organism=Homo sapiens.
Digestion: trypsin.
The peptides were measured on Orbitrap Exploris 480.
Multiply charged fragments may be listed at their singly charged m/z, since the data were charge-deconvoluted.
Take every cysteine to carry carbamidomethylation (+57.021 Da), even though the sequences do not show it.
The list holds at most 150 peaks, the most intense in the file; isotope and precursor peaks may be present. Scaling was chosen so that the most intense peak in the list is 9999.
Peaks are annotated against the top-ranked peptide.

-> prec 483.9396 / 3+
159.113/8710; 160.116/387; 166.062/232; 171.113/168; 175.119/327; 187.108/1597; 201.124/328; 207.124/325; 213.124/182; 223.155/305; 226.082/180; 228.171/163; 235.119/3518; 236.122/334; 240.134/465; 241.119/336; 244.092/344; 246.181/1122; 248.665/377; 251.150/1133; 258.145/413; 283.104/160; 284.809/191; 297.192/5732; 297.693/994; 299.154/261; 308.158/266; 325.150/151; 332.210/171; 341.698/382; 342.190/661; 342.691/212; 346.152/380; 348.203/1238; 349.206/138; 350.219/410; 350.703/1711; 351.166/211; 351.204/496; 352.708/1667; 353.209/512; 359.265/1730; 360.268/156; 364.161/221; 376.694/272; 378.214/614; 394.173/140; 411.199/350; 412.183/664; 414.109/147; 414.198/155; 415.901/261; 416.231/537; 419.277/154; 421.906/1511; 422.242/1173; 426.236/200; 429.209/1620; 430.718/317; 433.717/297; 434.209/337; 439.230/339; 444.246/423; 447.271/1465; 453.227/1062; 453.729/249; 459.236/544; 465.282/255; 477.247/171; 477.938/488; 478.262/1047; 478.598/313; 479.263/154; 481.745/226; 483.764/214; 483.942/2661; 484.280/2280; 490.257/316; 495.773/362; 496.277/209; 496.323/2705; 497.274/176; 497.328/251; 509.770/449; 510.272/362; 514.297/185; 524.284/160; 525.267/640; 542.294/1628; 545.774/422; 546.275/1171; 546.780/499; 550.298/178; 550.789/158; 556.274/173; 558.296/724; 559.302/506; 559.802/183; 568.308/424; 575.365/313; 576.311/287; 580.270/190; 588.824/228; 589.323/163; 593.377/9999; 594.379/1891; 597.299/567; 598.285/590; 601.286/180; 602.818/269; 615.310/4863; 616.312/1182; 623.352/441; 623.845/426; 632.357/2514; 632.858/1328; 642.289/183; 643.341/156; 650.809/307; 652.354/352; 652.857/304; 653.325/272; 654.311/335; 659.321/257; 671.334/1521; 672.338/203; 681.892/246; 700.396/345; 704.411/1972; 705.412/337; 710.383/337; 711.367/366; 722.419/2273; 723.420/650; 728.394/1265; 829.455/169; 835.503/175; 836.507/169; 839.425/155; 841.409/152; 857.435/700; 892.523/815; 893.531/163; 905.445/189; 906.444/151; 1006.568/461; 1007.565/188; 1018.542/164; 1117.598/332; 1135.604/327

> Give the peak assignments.
y2 +VK = 246.181, y3 +L = 359.265, y4 +H = 496.323, y4^2 = 248.665, y5 +P = 593.377, y5^2 = 297.192, y6 +E = 722.419, y7 +L = 835.503, y8 +G = 892.523, y9 +N = 1006.568, y10 +E = 1135.604, y10^2 = 568.308, y11^2 +K = 632.357, y11^3 = 421.906, y12^2 +V = 681.892, b2 +SV = 187.108, b4 +KE = 444.246, b6 +NG = 615.310, b6^2 = 308.158, b7 +L = 728.394, b8 +E = 857.435, b10^2 +PH = 546.275, b11^2 +L = 602.818, b12^2 +V = 652.354, y2-H2O = 228.171, y6-H2O = 704.411, y6-H2O^2 = 352.708, y10-H2O = 1117.598, y11-H2O^2 = 623.352, y11-NH3^2 = 623.845, b4-H2O = 426.236, b6-H2O = 597.299, b6-NH3 = 598.285, b6-H2O^2 = 299.154, b7-H2O = 710.383, b7-NH3 = 711.367, b8-H2O = 839.425, b12-H2O^2 = 643.341, a2 = 159.113, a7 = 700.396, precursor-H2O^3 = 477.938, precursor-NH3^3 = 478.262, precursor^3 = 483.942, internal GL = 171.113, internal PH-CO = 207.124, internal HL-CO = 223.155, internal EN-H2O = 226.082, internal PH = 235.119, internal KE-H2O = 240.134, internal EN = 244.092, internal HL = 251.150, internal KE = 258.145, internal EPH-H2O = 346.152, internal PHL = 348.203, internal HLV = 350.219, internal EPH = 364.161, internal ENGL = 414.198, internal KENG = 429.209, internal PHLV = 447.271, internal LEPH = 477.247, a2 M+1 = 160.116, internal PH M+1 = 236.122, y5^2 M+1 = 297.693, internal PHL M+1 = 349.206, y6-H2O^2 M+1 = 353.209, y3 M+1 = 360.268, y11^3 M+1 = 422.242, precursor-NH3^3 M+1 = 478.598, precursor^3 M+1 = 484.280, y4 M+1 = 497.328, b10^2 M+1 = 546.780, y5 M+1 = 594.379, b6 M+1 = 616.312, y11^2 M+1 = 632.858, b12^2 M+1 = 652.857, y6-H2O M+1 = 705.412, y6 M+1 = 723.420, y7 M+1 = 836.507, y8 M+1 = 893.531, y9 M+1 = 1007.565

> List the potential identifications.
SVKENGLEPHLVK (confidence 99%)